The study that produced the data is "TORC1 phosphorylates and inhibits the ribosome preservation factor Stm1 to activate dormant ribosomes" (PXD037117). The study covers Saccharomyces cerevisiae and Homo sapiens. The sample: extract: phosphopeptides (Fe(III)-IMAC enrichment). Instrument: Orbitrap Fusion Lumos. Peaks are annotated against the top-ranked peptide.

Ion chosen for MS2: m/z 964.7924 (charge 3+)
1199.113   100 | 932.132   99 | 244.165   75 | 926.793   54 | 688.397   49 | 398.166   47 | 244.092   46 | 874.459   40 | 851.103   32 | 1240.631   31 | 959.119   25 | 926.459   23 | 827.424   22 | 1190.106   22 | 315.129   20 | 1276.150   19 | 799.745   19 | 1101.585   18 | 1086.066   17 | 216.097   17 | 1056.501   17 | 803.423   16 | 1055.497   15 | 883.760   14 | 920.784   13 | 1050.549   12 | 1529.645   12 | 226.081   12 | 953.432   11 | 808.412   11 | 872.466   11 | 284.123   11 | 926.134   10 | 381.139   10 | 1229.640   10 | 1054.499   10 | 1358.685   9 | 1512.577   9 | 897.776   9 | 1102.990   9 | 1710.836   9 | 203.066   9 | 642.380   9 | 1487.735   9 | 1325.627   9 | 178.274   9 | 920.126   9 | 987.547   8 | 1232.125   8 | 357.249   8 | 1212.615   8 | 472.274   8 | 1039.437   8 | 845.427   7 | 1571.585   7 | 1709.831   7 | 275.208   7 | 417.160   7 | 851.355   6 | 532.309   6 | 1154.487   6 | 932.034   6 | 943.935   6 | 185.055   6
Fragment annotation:
- 275.208: y2
- 532.309: y4
- 688.397: y6
- 803.423: y7
- 874.459: y8
- 987.547: y9
- 1101.585: y10
- 1229.640: y11
- 1358.685: y12
- 1487.735: y13
- 808.412: y14^2
- 872.466: y15^2
- 1050.549: y18^2
- 1086.066: y19^2
- 1199.113: y21^2
- 883.760: y23^3
- 244.092: b2
- 315.129: b3
- 1102.990: b19^2
- 1212.615: y11-NH3
- 1190.106: y21-H2O^2
- 1240.631: y22-H3PO4^2
- 1276.150: y23-H3PO4^2
- 226.081: b2-H2O
- 398.166: b4-H3PO4
- 216.097: a2
- 932.132: prec-H3PO4^3
- 959.119: prec-NH3^3
Ranking:
1. NEAT[Phospho]PEAEQVKKEEQNIADGVEQKK: 99%
Modified residues: phosphorylation on T4; Molecular formula: C117H195N34O49P; Theoretical neutral mass: 2891.3550 Da; Precursor neutral mass: 2891.355 Da